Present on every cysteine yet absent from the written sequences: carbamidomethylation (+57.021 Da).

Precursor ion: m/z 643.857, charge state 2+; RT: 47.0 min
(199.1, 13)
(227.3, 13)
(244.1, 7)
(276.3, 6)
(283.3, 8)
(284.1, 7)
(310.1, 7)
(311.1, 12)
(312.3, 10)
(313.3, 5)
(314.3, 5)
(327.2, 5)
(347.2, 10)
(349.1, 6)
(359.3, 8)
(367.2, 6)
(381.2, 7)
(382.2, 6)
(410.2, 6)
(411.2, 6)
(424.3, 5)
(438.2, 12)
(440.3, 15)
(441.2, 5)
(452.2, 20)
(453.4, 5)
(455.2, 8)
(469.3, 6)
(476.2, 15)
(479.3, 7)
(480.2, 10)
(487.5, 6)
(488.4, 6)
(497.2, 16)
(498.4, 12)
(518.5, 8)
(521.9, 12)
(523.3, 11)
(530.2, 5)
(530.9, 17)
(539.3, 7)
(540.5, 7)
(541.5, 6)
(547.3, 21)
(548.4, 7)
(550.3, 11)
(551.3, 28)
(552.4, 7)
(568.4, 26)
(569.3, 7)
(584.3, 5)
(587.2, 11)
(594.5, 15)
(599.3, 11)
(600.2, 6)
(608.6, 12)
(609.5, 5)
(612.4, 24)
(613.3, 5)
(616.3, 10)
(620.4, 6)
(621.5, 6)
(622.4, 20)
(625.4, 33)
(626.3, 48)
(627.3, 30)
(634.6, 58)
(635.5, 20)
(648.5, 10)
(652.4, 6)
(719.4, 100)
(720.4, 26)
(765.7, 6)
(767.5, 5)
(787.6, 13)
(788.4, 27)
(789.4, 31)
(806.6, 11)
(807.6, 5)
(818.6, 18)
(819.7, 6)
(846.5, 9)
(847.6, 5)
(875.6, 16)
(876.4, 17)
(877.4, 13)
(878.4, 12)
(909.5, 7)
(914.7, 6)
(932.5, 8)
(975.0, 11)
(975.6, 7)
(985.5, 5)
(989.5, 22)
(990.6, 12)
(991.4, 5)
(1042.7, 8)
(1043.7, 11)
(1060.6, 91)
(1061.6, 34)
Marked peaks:
ion	m/z
a2	199.1
b2	227.3
y2	276.3
y3	347.2
b5-NH3	452.2
b5	469.3
y4	476.2
y11^2	530.9
y5	547.3
y5 isotope	548.4
b6-H2O	550.3
b6-NH3	551.3
b6-NH3 isotope	552.4
b6	568.4
b6 isotope	569.3
b7-NH3	622.4
precursor-H2O^2	634.6
y6	648.5
y7	719.4
y7 isotope	720.4
y9	932.5
y10	989.5
y10 isotope	990.6
y11	1060.6
y11 isotope	1061.6
Best candidate: IIAGNVATAEATR
Reliability: 0.99
Mods: none; Molecular formula: C54H95N17O19; Calculated mass: 1285.6990 Da; Intensity explained: 43%; Bonds covered: 10 of 12; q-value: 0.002; Protein: Inosine-5'-monophosphate dehydrogenase (guaB, A0A7V9ZA86); Protein positions: 276-288; Measured neutral mass: 1285.699 Da; Order not fixed by the main ion series: T12-R13

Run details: Derived from Thermaerobacillus caldiproteolyticus. Sample conditions: strain: 1A02591; material: culture supernatant (secretome); medium: casein medium (0.3% casein, 0.2% yeast extract, artificial seawater, pH 7.5); time: 12 h growth at 55°C; extract: TCA/acetone precipitated proteins, trypsin digest; genome: JAEILW000000000. The proteins underwent trypsin digestion. MS2 spectra: CID, acquired on LTQ Orbitrap Elite. The fragment scans are low resolution (about ±0.5 m/z).